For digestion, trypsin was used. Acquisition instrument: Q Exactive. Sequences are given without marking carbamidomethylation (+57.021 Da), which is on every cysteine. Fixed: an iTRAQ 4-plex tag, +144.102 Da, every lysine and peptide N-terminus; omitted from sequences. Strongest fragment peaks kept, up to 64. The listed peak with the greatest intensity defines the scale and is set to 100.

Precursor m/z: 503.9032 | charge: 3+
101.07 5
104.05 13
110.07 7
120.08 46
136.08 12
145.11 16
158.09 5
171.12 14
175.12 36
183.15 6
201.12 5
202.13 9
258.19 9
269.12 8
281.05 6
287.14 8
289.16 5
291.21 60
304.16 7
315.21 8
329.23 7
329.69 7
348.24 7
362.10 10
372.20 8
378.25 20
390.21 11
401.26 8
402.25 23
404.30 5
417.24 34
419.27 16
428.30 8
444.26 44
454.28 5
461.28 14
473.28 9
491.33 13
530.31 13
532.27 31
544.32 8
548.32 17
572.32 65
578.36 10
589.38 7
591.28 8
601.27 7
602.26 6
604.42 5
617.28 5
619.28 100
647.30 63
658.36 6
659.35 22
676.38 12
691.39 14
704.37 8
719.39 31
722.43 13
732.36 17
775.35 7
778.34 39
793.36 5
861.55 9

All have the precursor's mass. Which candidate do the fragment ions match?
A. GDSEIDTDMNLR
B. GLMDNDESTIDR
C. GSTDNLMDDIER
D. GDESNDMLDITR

Answer: C
Per candidate, the matched b and y ions number 3 for A, 3 for B, 11 for C and 2 for D.

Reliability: very strong, 99%
Explained peaks: {"imm. M": 104.05, "cleaved tag": 145.11, "y1-17": 158.09, "y1": 175.12, "b1": 202.13, "y2-17": 287.14, "b2": 289.16, "y2": 304.16, "int. MDD": 362.10, "b3-18": 372.20, "b3": 390.21, "y3": 417.24, "y4": 532.27, "a5": 591.28, "b5-18": 601.27, "b5-17": 602.26, "b5": 619.28, "y5": 647.30, "a6": 704.37, "b6": 732.36, "y6": 778.34}